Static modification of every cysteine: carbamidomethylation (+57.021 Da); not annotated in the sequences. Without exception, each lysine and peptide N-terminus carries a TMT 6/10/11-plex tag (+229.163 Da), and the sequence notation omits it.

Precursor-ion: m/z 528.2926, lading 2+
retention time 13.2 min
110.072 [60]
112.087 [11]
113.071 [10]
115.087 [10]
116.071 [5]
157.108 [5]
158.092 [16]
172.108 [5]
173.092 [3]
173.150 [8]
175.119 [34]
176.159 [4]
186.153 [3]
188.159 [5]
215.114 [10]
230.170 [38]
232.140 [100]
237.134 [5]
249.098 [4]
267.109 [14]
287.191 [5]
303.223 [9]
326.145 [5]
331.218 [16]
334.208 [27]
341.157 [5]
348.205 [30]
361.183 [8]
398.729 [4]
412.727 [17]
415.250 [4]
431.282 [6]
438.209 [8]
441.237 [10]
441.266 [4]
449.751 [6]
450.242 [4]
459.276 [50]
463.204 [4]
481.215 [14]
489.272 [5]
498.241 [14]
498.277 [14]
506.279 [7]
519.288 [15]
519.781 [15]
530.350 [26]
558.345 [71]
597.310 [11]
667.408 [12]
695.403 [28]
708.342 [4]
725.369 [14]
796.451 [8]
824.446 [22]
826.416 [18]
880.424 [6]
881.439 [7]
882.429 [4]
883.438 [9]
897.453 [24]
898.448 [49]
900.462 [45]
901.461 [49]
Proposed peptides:
1. TQVHEGR (0.99)
Modifications: only the fixed ones
Molecular formula: C41[13C]4H75N14[15N]O14
Precursor mass error: -1.5 ppm
Backbone bonds with an ion: 6 of 6
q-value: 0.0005
Protein's organism: Rattus norvegicus
Precursor neutral mass: 1054.571 Da
Order not shown by the fragments: none
Annotated peaks: 110.07 (Imm-H), 112.09 (Imm-R-NH3), 157.11 (y1-H2O+), 158.09 (y1-NH3+), 175.12 (y1+), 215.11 (y2-NH3+), 230.17 (cleaved tag), 232.14 (y2+), 237.13 (int. VH), 249.10 (int. HE-H2O), 267.11 (int. HE), 303.22 (a1+), 331.22 (b1+), 348.21 (b4++), 361.18 (y3+), 412.73 (b5++), 431.28 (a2+), 441.24 (b6++), 441.27 (b2-H2O+), 459.28 (b2+), 481.22 (y4-NH3+), 498.24 (y4+), 519.29 (p-H2O++), 519.78 (p-NH3++), 530.35 (a3+), 558.35 (b3+), 597.31 (y5+), 667.41 (a4+), 695.40 (b4+), 708.34 (y6-NH3+), 725.37 (y6+), 796.45 (a5+), 824.45 (b5+)

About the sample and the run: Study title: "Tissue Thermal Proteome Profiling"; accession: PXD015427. The specimen is from Rattus norvegicus. Cleavage enzyme: trypsin. Instrument = Q Exactive; fragmentation = HCD.